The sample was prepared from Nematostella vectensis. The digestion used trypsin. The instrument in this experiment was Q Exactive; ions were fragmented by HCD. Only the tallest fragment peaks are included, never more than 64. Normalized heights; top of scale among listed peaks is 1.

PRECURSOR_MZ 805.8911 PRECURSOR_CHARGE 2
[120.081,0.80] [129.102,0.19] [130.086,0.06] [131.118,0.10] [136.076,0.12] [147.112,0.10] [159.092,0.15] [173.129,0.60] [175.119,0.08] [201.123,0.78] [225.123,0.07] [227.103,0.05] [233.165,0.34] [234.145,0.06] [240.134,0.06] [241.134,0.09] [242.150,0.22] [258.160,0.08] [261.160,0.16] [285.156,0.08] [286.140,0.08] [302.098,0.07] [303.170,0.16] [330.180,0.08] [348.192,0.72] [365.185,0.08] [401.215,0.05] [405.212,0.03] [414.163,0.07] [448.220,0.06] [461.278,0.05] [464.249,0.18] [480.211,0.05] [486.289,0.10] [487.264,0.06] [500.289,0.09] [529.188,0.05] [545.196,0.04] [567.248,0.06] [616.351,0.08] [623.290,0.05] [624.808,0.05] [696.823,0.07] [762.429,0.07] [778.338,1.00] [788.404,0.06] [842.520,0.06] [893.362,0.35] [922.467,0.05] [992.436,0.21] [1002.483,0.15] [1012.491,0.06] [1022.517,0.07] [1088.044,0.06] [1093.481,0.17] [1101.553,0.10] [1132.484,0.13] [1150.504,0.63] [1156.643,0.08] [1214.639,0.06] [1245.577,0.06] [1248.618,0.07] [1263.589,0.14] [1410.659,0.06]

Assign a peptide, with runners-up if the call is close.
SIFLGTVDPNSDMSK
Match probability: 0.99

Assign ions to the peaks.
147.112 (y1), 234.145 (y2), 365.185 (y3), 480.211 (y4), 567.248 (y5), 778.338 (y7), 893.362 (y8), 992.436 (y9), 1093.481 (y10), 1150.504 (y11), 1263.589 (y12), 1410.659 (y13), 201.123 (b2), 348.192 (b3), 461.278 (b4), 129.102 (y1-H2O), 130.086 (y1-NH3), 1132.484 (y11-H2O), 1245.577 (y12-H2O), 623.290 (y12-H2O++), 696.823 (y13-H2O++), 330.180 (b3-H2O), 500.289 (b5-H2O), 173.129 (a2), 233.165 (IF-CO internal), 261.160 (IF internal), 414.163 (DPNS internal), 120.081 (immonium F)

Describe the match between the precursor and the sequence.
Theory gives m/z 805.8902; the error is then +1.2 ppm.

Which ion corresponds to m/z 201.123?
Ion: b2. m/z: 201.123. Corresponds to the first 2 residues (SI), charge 1+.

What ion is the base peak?
m/z 778.338 is due to y7, that is, the last 7 residues (PNSDMSK), charge 1+.

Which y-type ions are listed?
y1, y2, y3, y4, y5, y7, y8, y9, y10, y11, y12 and y13.